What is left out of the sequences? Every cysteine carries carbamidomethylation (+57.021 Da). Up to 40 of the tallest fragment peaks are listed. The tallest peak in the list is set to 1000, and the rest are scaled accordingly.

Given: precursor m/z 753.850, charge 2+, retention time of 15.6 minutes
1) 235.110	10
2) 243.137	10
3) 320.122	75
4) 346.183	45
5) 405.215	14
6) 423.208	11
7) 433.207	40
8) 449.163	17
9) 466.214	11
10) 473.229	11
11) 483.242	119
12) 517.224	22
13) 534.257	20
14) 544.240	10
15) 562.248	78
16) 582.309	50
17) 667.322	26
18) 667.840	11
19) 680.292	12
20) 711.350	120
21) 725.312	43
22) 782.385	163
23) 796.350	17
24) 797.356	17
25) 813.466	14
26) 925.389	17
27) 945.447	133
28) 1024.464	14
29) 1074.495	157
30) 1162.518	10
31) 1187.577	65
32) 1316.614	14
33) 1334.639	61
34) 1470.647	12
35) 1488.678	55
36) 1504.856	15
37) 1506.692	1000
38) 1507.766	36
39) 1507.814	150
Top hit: GDFLEYAEVHGNR [confident]
Monoisotopic mass: 1505.6899 Da
Explained intensity: 84%
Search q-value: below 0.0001
Species: Akkermansia muciniphila
Residues whose order the peaks leave open: G1-D2, G11-R13
Fragment assignments: b3+ 320.122 | y3+ 346.183 | a4+ 405.215 | b4+ 433.207 | y4-NH3+ 466.214 | y8++ 473.229 | y4+ 483.242 | a5+ 534.257 | b5-H2O+ 544.240 | b5+ 562.248 | y5+ 582.309 | y6+ 711.350 | b6+ 725.312 | y7+ 782.385 | b7+ 796.350 | b7+ 13C 797.356 | b8+ 925.389 | y8+ 945.447 | b9+ 1024.464 | y9+ 1074.495 | y10+ 1187.577 | y11+ 1334.639 | precursor+ 1506.692

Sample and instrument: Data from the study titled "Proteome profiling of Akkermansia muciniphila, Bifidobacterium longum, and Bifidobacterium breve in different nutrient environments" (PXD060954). Sample from Akkermansia muciniphila ATCC BAA-835. Recorded for this sample: strain: ATCC BAA-835; treatment: monoculture; medium: BHI base medium; material: cell pellet; time: 24 h. Proteins were cut into peptides with trypsin. MS/MS acquired on timsTOF Pro.